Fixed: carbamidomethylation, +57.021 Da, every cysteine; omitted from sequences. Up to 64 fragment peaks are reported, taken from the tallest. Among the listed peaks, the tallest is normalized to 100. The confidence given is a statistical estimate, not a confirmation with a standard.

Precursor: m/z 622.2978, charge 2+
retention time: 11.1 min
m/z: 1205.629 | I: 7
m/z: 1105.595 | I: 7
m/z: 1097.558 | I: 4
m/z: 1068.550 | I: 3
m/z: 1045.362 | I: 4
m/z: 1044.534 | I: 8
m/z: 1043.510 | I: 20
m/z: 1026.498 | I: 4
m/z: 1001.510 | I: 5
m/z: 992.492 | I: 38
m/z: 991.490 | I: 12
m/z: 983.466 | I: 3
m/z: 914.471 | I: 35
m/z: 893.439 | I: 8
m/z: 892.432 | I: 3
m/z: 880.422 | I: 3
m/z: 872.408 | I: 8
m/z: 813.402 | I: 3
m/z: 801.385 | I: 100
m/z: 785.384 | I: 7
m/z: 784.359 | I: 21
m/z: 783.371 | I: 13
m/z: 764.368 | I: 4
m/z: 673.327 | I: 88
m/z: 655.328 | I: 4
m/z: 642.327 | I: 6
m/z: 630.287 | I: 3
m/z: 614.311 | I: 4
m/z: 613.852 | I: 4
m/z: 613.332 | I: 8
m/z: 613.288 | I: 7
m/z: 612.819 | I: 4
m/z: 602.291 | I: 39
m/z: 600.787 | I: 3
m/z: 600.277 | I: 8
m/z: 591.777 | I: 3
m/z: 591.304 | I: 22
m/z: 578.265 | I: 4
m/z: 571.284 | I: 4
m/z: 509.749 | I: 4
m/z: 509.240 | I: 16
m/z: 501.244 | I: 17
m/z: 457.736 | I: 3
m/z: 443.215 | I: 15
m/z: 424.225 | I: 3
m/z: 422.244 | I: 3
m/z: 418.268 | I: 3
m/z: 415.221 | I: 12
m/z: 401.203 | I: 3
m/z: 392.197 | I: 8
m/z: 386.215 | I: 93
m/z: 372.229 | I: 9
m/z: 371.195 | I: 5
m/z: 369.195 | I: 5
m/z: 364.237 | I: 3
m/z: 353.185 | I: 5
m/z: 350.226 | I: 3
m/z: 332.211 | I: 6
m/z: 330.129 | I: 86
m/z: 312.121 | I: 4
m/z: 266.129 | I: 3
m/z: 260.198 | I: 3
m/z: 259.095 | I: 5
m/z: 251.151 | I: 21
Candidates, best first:
* AEEIQATDPNR | confident, 99%
Formula: C50H82N16O21
Monoisotopic mass: 1242.5840 Da
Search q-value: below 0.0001
Order not fixed by the main ion series: A1-E2, P9-R11
Fragment assignments:
y3 386.22
y4 501.24
y5 602.29
y6 673.33
y7 801.39
y8 914.47
y8^2 457.74
y9 1043.51
b3 330.13
b4 443.22
y7-H2O 783.37
y7-NH3 784.36
y7-H2O^2 392.20
y9-NH3 1026.50
y10-NH3^2 578.27
b3-H2O 312.12
a4 415.22
prec-H2O^2 613.29
EE internal 259.10
EIQ-H2O internal 353.19
EIQ internal 371.20

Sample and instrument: Digestion enzyme: trypsin. Recorded with HCD fragmentation (instrument: Orbitrap Exploris 480).